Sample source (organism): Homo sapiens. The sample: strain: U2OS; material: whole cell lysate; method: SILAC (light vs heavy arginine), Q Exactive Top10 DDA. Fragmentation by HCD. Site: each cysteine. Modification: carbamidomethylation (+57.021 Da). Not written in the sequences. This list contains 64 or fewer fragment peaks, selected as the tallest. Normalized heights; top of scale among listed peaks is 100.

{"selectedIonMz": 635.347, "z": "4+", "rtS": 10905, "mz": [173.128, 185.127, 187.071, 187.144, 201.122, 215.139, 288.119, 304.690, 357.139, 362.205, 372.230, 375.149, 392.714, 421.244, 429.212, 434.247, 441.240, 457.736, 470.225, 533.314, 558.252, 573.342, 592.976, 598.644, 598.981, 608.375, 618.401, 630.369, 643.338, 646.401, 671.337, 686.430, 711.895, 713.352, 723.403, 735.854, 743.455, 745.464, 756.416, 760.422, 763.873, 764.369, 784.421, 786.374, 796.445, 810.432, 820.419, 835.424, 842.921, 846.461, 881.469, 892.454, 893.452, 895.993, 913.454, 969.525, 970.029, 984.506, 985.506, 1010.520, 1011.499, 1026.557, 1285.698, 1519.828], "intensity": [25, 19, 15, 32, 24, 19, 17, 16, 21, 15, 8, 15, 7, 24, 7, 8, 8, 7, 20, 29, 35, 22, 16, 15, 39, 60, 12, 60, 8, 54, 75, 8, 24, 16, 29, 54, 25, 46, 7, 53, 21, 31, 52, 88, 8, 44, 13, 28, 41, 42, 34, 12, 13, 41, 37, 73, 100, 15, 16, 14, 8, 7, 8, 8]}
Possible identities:
- ISGETIFVTAPHEATAGIIGVNRKG, fairly high
Modified residues: none
Protein's organism: Homo sapiens
Assignments: 573.342 y5; 630.369 y6; 743.455 y7; 372.230 y7++; 1285.698 y13; 711.895 y14++; 1519.828 y15; 760.422 y15++; 846.461 y17++; 895.993 y18++; 969.525 y19++; 201.122 b2; 470.225 b5-H2O; 173.128 a2; 288.119 internal GET; 362.205 internal TIF; 375.149 internal SGET; 970.029 y19++ 13C